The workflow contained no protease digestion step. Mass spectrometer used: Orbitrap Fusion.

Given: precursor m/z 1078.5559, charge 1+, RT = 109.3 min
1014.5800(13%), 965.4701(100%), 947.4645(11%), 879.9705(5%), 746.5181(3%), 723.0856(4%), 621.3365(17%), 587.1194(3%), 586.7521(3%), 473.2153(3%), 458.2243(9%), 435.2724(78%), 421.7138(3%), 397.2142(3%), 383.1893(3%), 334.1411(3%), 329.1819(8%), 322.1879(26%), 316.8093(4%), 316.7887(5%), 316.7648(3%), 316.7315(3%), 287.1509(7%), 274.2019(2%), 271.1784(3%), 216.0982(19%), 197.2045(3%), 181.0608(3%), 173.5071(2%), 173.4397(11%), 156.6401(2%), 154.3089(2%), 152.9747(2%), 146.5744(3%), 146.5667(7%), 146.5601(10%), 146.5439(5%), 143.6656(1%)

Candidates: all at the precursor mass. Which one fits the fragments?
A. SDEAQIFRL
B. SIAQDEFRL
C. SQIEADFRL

C, sequence SQIEADFRL. Matches (b and y ions) = 2 for A, 2 for B and 6 for C.

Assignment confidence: fairly confident, 95%
Fragment annotation: 435.2724 y3, 621.3365 y5, 216.0982 b2, 329.1819 b3, 458.2243 b4, 947.4645 b8, 334.1411 int ADF